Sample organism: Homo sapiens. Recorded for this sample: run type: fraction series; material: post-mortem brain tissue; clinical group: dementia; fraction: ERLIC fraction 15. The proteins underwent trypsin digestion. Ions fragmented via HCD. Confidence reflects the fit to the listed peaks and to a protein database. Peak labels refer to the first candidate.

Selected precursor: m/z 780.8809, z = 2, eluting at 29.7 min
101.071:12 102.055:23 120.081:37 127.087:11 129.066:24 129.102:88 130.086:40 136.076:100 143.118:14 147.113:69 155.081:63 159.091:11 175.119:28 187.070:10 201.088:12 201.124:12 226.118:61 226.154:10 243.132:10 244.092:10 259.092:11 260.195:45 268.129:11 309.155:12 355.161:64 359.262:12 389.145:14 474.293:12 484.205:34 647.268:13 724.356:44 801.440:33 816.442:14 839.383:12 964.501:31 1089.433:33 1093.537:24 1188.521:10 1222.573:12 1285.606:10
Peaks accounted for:
m/z 147.113: y1 +K
m/z 260.195: y2 +L
m/z 359.262: y3 +V
m/z 474.293: y4 +D
m/z 801.440: y7 +AQQ
m/z 964.501: y8 +Y
m/z 1093.537: y9 +E
m/z 1222.573: y10 +E
m/z 724.356: y13^2 +PGA
m/z 268.129: b3 +[+42.0106]-APG
m/z 129.102: y1-18
m/z 130.086: y1-17
m/z 226.118: internal-PGA
m/z 355.161: internal-PGAE
m/z 101.071: immonium Q
m/z 102.055: immonium E
m/z 136.076: immonium Y
Peptide call: [+42.0106]-APGAEEYAQQDVLK
Confidence in the match: high, 99%
Close rivals: none
Modifications: acetylation on the N-terminus | Calculated monoisotopic mass: 1559.7468 Da | Precursor neutral mass: 1559.747 Da